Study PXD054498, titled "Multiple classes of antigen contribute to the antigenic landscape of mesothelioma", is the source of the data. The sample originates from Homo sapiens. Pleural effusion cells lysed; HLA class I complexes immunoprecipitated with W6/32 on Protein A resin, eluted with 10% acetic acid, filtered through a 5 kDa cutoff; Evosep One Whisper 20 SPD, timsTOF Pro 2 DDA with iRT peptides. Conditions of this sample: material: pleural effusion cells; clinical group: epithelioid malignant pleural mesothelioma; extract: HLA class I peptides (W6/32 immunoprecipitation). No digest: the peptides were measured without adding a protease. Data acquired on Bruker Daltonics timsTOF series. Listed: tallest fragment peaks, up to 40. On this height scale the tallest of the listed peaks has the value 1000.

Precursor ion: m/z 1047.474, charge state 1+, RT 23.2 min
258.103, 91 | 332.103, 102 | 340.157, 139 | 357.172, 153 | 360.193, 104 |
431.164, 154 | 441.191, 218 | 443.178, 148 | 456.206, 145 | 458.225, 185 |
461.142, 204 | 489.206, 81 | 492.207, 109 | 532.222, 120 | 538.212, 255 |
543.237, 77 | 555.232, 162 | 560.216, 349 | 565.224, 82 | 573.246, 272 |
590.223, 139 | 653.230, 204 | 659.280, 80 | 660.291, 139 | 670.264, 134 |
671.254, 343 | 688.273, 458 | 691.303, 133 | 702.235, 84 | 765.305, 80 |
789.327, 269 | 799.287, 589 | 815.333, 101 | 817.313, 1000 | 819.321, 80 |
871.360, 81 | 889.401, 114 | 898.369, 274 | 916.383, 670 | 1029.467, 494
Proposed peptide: QEVTDDEVL
Conf.: 99%
Molecular formula: C43H70N10O20; Share of listed intensity explained: 67%; Cleavages seen: 7 of 8; Species: Homo sapiens; Precursor neutral mass: 1046.467 Da
Labelled peaks: 258.10 b2, 332.10 int(TDD), 357.17 b3, 441.19 b4-17, 458.23 b4, 461.14 int(TDDE), 555.23 b5-18, 573.25 b5, 670.26 b6-18, 671.25 b6-17, 688.27 b6, 691.30 y6, 789.33 a7, 799.29 b7-18, 817.31 b7, 898.37 b8-18, 916.38 b8, 1029.47 precursor-18